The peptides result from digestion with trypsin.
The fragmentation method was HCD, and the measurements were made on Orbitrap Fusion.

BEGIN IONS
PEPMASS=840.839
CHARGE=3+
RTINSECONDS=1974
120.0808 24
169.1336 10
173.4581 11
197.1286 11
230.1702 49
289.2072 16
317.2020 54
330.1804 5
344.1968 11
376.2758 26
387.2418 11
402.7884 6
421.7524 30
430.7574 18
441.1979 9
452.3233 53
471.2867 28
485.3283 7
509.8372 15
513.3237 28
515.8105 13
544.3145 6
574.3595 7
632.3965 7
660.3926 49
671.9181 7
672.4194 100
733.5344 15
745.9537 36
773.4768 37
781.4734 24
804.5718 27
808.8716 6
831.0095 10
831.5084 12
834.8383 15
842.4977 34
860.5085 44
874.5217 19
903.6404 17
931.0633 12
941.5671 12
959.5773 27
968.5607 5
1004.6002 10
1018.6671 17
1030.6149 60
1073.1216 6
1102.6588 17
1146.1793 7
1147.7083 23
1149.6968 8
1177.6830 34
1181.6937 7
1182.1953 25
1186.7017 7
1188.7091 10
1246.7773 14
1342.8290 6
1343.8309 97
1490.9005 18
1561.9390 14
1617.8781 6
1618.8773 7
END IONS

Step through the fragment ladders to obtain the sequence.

For the precursor at m/z 840.839 in charge state 3+, the neutral mass is 2519.495 Da.

y ions in order from the C-terminus, measured from water plus a proton (19.018):
y1 376.2758: +357.2580 = K(+229.16)
y2 733.5344: +357.2586 = K(+229.16)
y3 804.5718: +71.0374 = A
y4 903.6404: +99.0686 = V
y5 1018.6671: +115.0267 = D
y6 1147.7083: +129.0412 = E
y7 1246.7773: +99.0690 = V
y8 1343.8309: +97.0536 = P
y9 1490.9005: +147.0696 = F
y10 1561.9390: +71.0385 = A
Spacing between the final y ion and MH+: 958.56 = a gap (residues unknown)

Here is the b series, read from the N-terminus and starting from a proton (1.007):
b1 317.2020: +316.1947 = S with the terminal +229.16
b3 513.3237: +196.1217 = a gap consistent with P + V
b4 660.3926: +147.0689 = F
b5 773.4768: +113.0842 = L/I
b6 860.5085: +87.0317 = S
b7 959.5773: +99.0688 = V
b8 1030.6149: +71.0376 = A
b9 1177.6830: +147.0681 = F
b ion 1617.8781: +440.1951 = a gap (residues unknown)

Sequence with mass gaps: [TMT6plex]-S[196.1217 Da]FLSVAFPVEDVAK[TMT6plex]K[TMT6plex]. Mass does not tell L from I, so L stands for either.

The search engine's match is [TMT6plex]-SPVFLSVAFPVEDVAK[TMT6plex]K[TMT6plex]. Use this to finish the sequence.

196.1217 Da is PV, whose residues add up to 196.121.
Whole peptide: calculated 2519.497 Da, measured 2519.495.

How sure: 99%
Fragment matches:
120.0808,Imm-F
169.1336,internal-PV-CO
197.1286,internal-PV
230.1702,intact tag
289.2072,a1
317.2020,b1
344.1968,internal-PVF
376.2758,y1
402.7884,y3 2+
441.1979,internal-PVED
452.3233,y4 2+
485.3283,a3
509.8372,y5 2+
513.3237,b3
544.3145,internal-PVFLS
574.3595,y6 2+
632.3965,a4
660.3926,b4
672.4194,y8 2+
733.5344,y2
745.9537,y9 2+
773.4768,b5
781.4734,y10 2+
804.5718,y3
831.0095,y11 2+
831.5084,y11 2+ M+1
834.8383,precursor-H2O 3+
842.4977,b6-H2O
860.5085,b6
874.5217,y12 2+
903.6404,y4
931.0633,y13 2+
941.5671,b7-H2O
959.5773,b7
1004.6002,y14 2+
1018.6671,y5
1030.6149,b8
1073.1216,b16 2+
1102.6588,y16 2+
1147.7083,y6
1177.6830,b9
1246.7773,y7
1343.8309,y8
1490.9005,y9
1561.9390,y10
1617.8781,b13
1618.8773,b13 M+1